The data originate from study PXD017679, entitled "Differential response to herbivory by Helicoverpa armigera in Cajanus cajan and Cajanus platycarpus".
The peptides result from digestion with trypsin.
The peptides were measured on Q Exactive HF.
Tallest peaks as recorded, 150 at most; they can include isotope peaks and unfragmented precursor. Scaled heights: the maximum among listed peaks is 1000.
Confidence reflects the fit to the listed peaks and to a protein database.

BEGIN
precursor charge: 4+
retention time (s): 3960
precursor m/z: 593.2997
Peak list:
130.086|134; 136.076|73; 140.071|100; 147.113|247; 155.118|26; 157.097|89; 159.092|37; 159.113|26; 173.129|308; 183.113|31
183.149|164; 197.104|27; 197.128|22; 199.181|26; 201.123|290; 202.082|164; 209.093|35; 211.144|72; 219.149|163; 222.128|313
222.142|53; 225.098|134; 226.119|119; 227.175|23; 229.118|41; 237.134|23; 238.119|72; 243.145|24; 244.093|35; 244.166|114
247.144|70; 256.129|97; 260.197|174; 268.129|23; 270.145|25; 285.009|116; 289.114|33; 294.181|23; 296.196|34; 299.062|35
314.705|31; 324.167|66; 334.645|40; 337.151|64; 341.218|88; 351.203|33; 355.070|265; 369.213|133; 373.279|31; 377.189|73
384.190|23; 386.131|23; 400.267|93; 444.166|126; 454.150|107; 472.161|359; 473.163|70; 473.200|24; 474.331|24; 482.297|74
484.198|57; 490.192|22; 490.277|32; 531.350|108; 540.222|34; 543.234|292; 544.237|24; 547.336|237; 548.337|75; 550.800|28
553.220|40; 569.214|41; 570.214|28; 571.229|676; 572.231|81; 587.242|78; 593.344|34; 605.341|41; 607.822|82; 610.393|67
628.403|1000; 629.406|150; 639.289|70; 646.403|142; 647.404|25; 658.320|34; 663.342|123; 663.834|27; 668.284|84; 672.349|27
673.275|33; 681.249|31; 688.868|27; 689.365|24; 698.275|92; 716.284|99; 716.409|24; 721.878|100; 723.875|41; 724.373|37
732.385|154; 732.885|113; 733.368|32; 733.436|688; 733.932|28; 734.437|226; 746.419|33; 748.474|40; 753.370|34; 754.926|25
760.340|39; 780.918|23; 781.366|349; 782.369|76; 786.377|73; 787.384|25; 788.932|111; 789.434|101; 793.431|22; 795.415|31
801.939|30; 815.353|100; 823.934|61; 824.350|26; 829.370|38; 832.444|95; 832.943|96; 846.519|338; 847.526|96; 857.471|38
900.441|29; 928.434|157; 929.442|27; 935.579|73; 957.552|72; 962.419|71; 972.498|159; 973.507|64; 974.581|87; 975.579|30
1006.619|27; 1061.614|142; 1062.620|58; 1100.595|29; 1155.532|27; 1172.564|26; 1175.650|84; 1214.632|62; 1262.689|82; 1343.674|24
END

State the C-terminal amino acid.
K = lysine.

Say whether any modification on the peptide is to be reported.
Yes - carbamidomethylation on C2.

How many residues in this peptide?
The peptide has 21 residues.

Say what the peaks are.
130.086: y1-NH3+; 147.113: y1+; 238.119: int PGT-H2O; 256.129: int PGT; 260.197: y2+; 314.705: y6++; 324.167: int SHV; 334.645: b6++; 369.213: int PGTI; 373.279: y3+; 444.166: a4+; 454.150: b4-H2O+; 472.161: b4+; 473.163: b4+ isotope; 473.200: int KDND; 474.331: y4+; 482.297: int PGTII; 484.198: int C(+57.02)SHV; 531.350: y5+; 543.234: a5+; 544.237: a5+ isotope; 550.800: y10++; 553.220: b5-H2O+; 571.229: b5+; 572.231: b5+ isotope; 607.822: y11++; 610.393: y6-H2O+; 628.403: y6+; 629.406: y6+ isotope; 663.342: y12-H2O++; 663.834: y12-NH3++; 668.284: b6+; 672.349: y12++; 721.878: y13++; 753.370: a7+; 781.366: b7+; 782.369: b7+ isotope; 795.415: y14++; 857.471: y8+; 900.441: a8+; 928.434: b8+; 929.442: b8+ isotope; 972.498: y9+; 973.507: y9+ isotope; 1100.595: y10+; 1214.632: y11+; 1343.674: y12+

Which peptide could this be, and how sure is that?
SC(+57.02)SHVPLFVENKDNDPGTIIK (secure, 99%)

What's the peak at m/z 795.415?
mz=795.415; ion=y14++; description=the last 14 residues (FVENKDNDPGTIIK), charge 2+

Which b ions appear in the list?
b4, b5, b6, b7 and b8.